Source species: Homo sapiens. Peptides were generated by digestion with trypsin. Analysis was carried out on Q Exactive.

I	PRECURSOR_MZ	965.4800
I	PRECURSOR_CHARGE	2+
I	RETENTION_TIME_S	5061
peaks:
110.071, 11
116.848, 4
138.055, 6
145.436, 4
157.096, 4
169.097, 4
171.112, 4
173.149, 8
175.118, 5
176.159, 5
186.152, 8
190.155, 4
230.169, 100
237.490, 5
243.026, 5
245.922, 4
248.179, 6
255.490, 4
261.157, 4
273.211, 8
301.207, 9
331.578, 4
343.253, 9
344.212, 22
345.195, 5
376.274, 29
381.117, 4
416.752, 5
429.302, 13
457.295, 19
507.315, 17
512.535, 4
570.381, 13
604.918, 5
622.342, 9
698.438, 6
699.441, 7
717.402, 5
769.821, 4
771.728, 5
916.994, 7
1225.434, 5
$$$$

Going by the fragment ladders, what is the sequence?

The uncharged mass of the precursor at m/z 965.4800 (2+) is 1928.945 Da.

The y series goes from the C-terminus, and its starting value is water plus a proton (19.018):
y1 376.274: +357.256 = K(+229.16)
y2 507.315: +131.041 = M
y3 622.342: +115.027 = D
Going from the last y ion to the whole peptide (MH+): 1307.61 = an unassigned stretch

b series, read from the N-terminus, beginning at a proton (1.007):
b1 344.212: +343.205 = N with the terminal +229.16
b2 457.295: +113.083 = L/I
b3 570.381: +113.086 = L/I
b4 698.438: +128.057 = Q

From b 698.438, y 622.342 and the neutral mass: 610.18 = an unassigned stretch

Partial sequence: [TMT6plex]-NLLQ[610.18 Da]DMK[TMT6plex]. Leu and Ile weigh the same, so both are written L.

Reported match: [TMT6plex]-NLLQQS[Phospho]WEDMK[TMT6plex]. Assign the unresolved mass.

Gap 610.18 -> QS[Phospho]WE (610.179)
The whole peptide comes to 1928.947 Da, against 1928.945 measured.

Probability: 99%
Labelled peaks: 230.169 whole tag; 344.212 b1; 376.274 y1; 429.302 a2; 457.295 b2; 507.315 y2; 570.381 b3; 622.342 y3; 698.438 b4